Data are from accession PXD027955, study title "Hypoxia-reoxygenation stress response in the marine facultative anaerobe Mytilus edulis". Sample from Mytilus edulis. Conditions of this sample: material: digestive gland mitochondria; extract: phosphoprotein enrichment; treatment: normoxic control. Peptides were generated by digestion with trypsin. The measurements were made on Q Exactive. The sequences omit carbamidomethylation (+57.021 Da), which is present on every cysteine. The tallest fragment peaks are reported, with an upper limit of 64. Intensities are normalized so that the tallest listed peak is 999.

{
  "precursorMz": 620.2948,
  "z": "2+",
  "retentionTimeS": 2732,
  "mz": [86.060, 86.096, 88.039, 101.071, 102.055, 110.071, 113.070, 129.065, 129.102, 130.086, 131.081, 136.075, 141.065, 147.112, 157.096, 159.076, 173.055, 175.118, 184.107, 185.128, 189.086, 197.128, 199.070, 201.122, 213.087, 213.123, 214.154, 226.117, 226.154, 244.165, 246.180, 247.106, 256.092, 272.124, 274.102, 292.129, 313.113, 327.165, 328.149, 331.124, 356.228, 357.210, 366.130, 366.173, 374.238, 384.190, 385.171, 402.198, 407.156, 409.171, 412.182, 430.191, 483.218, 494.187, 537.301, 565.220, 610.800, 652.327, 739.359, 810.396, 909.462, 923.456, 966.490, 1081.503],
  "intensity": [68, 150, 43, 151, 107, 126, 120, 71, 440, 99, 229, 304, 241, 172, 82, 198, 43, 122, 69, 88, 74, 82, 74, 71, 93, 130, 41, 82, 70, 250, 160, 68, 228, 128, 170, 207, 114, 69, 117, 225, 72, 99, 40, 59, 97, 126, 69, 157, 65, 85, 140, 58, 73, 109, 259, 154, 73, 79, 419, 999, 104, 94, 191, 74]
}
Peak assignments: y(1) +K (147.112), y(2) +V (246.180), y(3) +Q (374.238), y(4) +Y (537.301), y(5) +D (652.327), y(6) +S (739.359), y(7) +A (810.396), y(8) +V (909.462), y(9) +G (966.490), y(10) +D (1081.503), b(2) +GT (159.076), b(3) +D (274.102), b(4) +G (331.124), b(5) +V (430.191), y(1)-H2O (129.102), y(1)-NH3 (130.086), y(3)-H2O (356.228), y(3)-NH3 (357.210), b(2)-H2O (141.065), b(3)-H2O (256.092), b(4)-H2O (313.113), b(5)-H2O (412.182), b(6)-H2O (483.218), a(2) (131.081), a(5) (402.198), GV internal (157.096), DG internal (173.055), DGV internal (272.124), YQ internal (292.129), SDY internal (366.130), DYQ internal (407.156), SDYQ internal (494.187), imm D (88.039), imm Q (101.071), imm Y (136.075)
Proposed peptide: GTDGVASDYQVK
Assignment confidence: secure
Modified residues: none; Monoisotopic mass: 1238.5779 Da; Matched intensity: 69%; Bonds covered: 10 of 11; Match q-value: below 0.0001; Source protein: Dynactin subunit 1 (MEDL_2336, A0A8S3PUC1); Species: Mytilus edulis; Order not fixed by the main ion series: G1-T2